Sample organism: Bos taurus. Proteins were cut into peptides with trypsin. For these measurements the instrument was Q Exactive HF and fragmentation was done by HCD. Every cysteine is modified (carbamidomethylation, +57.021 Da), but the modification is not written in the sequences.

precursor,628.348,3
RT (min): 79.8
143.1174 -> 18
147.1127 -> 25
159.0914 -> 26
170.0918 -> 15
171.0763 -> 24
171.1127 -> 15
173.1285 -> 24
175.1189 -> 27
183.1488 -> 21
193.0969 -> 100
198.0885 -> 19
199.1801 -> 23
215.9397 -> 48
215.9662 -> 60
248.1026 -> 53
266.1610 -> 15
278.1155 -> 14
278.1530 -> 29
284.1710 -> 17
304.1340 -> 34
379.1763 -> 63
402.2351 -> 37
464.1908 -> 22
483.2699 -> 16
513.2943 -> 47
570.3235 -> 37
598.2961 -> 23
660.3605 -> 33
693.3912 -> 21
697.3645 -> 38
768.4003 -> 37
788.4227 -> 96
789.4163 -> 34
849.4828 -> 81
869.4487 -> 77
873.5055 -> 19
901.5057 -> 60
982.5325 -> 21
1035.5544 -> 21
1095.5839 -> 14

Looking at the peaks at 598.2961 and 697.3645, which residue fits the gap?
The separation is 99.0684, consistent with valine (V) at residue mass 99.0684.

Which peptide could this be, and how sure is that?
RWVAFQILTAVDQAHK
Estimated confidence: very strong

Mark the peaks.
y1 at 147.1127, imm. W at 159.0914, y2-H2O at 266.1610, y2 at 284.1710, y4 at 483.2699, b4 at 513.2943, y5 at 598.2961, b5 at 660.3605, y6 at 697.3645, y7 at 768.4003, b6 at 788.4227, y8 at 869.4487, a7 at 873.5055, b7 at 901.5057, y9 at 982.5325

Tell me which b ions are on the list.
b4, b5, b6 and b7.

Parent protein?
Phosphoinositide 3-kinase regulatory subunit 4 (PIK3R4, A6QLW1), residues 126 to 141.